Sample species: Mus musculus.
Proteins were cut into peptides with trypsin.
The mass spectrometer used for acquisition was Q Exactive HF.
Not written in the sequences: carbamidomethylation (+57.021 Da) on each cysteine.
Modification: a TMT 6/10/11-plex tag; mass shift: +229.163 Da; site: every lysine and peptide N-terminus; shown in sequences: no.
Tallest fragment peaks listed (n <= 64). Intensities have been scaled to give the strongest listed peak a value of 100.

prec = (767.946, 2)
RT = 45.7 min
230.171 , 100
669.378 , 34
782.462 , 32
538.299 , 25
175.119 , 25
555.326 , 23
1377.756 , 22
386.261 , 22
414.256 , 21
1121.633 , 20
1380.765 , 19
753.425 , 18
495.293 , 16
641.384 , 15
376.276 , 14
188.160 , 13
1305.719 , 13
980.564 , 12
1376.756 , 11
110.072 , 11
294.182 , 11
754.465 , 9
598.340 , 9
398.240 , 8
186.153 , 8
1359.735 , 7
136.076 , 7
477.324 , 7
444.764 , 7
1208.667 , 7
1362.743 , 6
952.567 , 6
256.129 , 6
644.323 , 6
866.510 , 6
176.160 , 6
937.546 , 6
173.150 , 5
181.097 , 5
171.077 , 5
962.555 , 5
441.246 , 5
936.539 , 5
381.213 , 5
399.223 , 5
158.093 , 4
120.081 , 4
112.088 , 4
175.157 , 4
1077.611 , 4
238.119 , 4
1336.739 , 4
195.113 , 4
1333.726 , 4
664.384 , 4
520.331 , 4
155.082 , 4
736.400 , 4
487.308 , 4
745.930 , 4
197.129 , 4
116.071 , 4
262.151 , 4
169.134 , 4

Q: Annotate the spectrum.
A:
* 175.119 = y1 +R
* 262.151 = y2 +S
* 555.326 = y5 +PPV
* 753.425 = y7 +PT
* 866.510 = y8 +L
* 937.546 = y9 +A
* 1121.633 = y11 +PS
* 1208.667 = y12 +S
* 414.256 = b2 +PS
* 598.340 = b4 +PS
* 669.378 = b5 +A
* 782.462 = b6 +L
* 980.564 = b8 +PT
* 1077.611 = b9 +P
* 158.093 = y1-NH3
* 441.246 = y4-NH3
* 538.299 = y5-NH3
* 736.400 = y7-NH3
* 962.555 = b8-H2O
* 386.261 = a2
* 641.384 = a5
* 754.465 = a6
* 952.567 = a8
* 169.134 = PV-CO internal
* 195.113 = PP internal
* 197.129 = PV internal
* 238.119 = PSA-H2O internal
* 256.129 = PSA internal
* 294.182 = PPV internal
* 381.213 = PPVS internal
* 112.088 = imm(R-NH3)
* 230.171 = whole tag

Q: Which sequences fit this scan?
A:
- PSPSALPTPPVSR, probability 99%